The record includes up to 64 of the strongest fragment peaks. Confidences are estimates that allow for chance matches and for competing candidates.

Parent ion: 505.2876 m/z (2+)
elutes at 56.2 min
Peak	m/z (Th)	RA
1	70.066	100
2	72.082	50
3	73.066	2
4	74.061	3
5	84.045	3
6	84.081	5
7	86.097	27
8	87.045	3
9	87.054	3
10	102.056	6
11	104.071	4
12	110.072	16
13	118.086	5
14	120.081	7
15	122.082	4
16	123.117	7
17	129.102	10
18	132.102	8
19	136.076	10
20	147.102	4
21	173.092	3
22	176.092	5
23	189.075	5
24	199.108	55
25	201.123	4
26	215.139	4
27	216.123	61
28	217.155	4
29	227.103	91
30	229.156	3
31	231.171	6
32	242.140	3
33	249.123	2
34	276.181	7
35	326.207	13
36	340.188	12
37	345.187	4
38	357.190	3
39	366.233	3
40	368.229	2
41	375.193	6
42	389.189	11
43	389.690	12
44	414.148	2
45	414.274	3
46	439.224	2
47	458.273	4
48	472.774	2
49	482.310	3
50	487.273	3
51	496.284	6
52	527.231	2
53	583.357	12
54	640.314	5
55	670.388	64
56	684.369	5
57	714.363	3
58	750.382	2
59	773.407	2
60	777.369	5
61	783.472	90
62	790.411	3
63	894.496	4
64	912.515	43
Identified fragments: imm P (70.066), imm T (74.061), imm E-H2O (84.045), imm L/I (86.097), imm E (102.056), y(1) (132.102), a(2) (199.108), internal-IS (201.123), b(2) (227.103), y(2) (229.156), y(3) (326.207), b(3) (340.188), internal-STR (345.187), internal-ISTR (458.273), y(4) (482.310), p-H2O++ (496.284), y(5) (583.357), y(6) (670.388), b(6) (684.369), y(7) (783.472), y(8) (912.515)
Top hit: PEISTRPPL
Assignment confidence: secure
Also possible: -
Mods: none; Molecular formula: C45H76N12O14; Calculated monoisotopic mass: 1008.5604 Da; Mass error: +0.2 ppm; Share of listed intensity explained: 65%; Bonds covered: 8 of 8; From protein: Lamina-associated polypeptide 2, isoform alpha (TMPO, P42166); Residues: 225-233; Protein's organism: Homo sapiens; Precursor neutral mass: 1008.561 Da

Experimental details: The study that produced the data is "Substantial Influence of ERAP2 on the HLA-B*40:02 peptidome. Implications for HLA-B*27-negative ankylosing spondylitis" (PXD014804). Taxonomy: Homo sapiens. Was there a digestion step? No, the peptides were measured without protease treatment. MS/MS on Q Exactive, fragmentation by HCD.